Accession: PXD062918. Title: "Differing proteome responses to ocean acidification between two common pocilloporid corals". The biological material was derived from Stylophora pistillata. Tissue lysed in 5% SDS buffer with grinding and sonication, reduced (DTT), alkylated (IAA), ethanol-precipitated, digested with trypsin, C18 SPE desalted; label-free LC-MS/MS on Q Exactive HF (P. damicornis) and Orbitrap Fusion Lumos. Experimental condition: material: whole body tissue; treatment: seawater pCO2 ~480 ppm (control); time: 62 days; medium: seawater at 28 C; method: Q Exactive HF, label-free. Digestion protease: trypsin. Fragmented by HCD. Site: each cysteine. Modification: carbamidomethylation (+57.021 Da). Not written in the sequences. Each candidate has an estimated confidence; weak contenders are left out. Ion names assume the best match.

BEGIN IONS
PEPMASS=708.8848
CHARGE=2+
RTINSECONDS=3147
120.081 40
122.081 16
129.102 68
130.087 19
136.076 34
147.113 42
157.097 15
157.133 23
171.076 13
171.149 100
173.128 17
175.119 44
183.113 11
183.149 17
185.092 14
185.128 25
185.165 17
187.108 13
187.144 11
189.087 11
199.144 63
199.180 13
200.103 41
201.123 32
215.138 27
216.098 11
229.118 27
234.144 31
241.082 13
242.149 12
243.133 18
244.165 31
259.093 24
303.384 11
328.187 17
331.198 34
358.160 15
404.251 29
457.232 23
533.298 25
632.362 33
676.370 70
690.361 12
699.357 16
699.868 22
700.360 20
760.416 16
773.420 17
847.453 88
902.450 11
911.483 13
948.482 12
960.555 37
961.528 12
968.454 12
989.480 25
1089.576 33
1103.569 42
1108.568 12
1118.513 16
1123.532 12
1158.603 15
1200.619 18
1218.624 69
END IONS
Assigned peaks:
m/z 147.113: y1 +K
m/z 234.144: y2 +S
m/z 404.251: y4 +GL
m/z 533.298: y5 +E
m/z 632.362: y6 +V
m/z 760.416: y7 +Q
m/z 847.453: y8 +S
m/z 1089.576: y10 +EL
m/z 1218.624: y11 +E
m/z 199.144: b2 +VV
m/z 328.187: b3 +E
m/z 457.232: b4 +E
m/z 129.102: y1-H2O
m/z 130.087: y1-NH3
m/z 1200.619: y11-H2O
m/z 171.149: a2
m/z 173.128: int(LS-CO)
m/z 183.113: int(LS-H2O)
m/z 201.123: int(LS)
m/z 215.138: int(EL-CO)
m/z 216.098: int(SQ)
m/z 229.118: int(VE)
m/z 241.082: int(EE-H2O)
m/z 243.133: int(EL)
m/z 259.093: int(EE)
m/z 358.160: int(VEE)
Candidate: VVEELSQVEGLSK (confidence 99%)
Modified residues: none
Formula: C61H105N15O23
Precursor error: +3.0 ppm
Cleavages seen: 10 of 12
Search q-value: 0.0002
Taxon: Stylophora pistillata
Stretches of unproven order: G10-L11